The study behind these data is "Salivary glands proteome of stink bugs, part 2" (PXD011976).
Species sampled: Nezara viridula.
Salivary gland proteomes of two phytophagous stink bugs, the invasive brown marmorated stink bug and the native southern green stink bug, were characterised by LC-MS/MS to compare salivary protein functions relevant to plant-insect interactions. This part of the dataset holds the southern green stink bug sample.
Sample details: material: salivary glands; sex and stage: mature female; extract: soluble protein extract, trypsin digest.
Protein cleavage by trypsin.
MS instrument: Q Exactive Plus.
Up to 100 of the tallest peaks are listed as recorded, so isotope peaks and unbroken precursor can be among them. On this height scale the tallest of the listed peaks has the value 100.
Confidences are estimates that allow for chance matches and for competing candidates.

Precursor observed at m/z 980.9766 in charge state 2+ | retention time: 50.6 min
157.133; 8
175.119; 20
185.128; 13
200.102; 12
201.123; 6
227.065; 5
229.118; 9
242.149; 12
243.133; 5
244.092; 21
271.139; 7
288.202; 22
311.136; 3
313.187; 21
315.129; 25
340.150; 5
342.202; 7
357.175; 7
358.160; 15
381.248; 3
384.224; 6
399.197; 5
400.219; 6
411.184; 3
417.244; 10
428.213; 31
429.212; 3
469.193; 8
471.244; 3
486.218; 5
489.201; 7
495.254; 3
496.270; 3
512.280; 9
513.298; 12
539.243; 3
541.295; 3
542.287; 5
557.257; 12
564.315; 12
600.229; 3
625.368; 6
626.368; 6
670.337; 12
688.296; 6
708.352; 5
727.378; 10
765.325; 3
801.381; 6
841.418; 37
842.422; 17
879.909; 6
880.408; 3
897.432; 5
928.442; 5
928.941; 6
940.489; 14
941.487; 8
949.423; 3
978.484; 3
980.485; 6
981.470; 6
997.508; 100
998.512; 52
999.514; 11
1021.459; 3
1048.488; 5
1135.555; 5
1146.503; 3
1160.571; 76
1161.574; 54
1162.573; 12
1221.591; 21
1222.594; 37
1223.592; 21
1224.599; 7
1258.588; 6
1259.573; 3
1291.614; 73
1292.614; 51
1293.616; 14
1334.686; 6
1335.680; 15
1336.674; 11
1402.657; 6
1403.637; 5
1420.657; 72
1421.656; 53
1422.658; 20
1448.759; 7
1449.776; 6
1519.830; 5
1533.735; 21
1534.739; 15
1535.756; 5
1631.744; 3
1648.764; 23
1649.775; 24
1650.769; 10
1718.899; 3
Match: IAQDLEMYGVNYFEIR - very high
Mods: none
Chemical formula: C89H133N21O27S
Calculated monoisotopic mass: 1959.9400 Da
Error: -0.7 ppm
Backbone bonds with an ion: 14 of 15
Observed mass: 1959.939 Da
Order taken from the database: I1-A2
Fragment assignments: 157.133 = a2 | 175.119 = y1 | 185.128 = b2 | 200.102 = internal AQ | 201.123 = internal DL-CO | 229.118 = internal DL | 243.133 = internal LE | 244.092 = internal QD | 271.139 = internal GVN | 288.202 = y2 | 311.136 = internal YF | 313.187 = b3 | 315.129 = internal AQD | 340.150 = internal DLE-H2O | 357.175 = internal QDL | 358.160 = internal DLE | 400.219 = y3-NH3 | 411.184 = b4-NH3 | 417.244 = y3 | 428.213 = b4 | 486.218 = internal QDLE | 489.201 = internal DLEM | 513.298 = a5 | 541.295 = b5 | 564.315 = y4 | 670.337 = b6 | 727.378 = y5 | 801.381 = b7 | 841.418 = y6 | 842.422 = y6 M+1 | 879.909 = y14-H2O^2+ | 880.408 = y14-H2O^2+ M+1 | 940.489 = y7 | 941.487 = y7 M+1 | 997.508 = y8 | 998.512 = y8 M+1 | 999.514 = y8 M+2 | 1021.459 = b9 | 1160.571 = y9 | 1161.574 = y9 M+1 | 1162.573 = y9 M+2 | 1291.614 = y10 | 1292.614 = y10 M+1 | 1293.616 = y10 M+2 | 1403.637 = y11-NH3 | 1420.657 = y11 | 1421.656 = y11 M+1 | 1422.658 = y11 M+2 | 1533.735 = y12 | 1534.739 = y12 M+1 | 1631.744 = y13-NH3 | 1648.764 = y13 | 1649.775 = y13 M+1 | 1650.769 = y13 M+2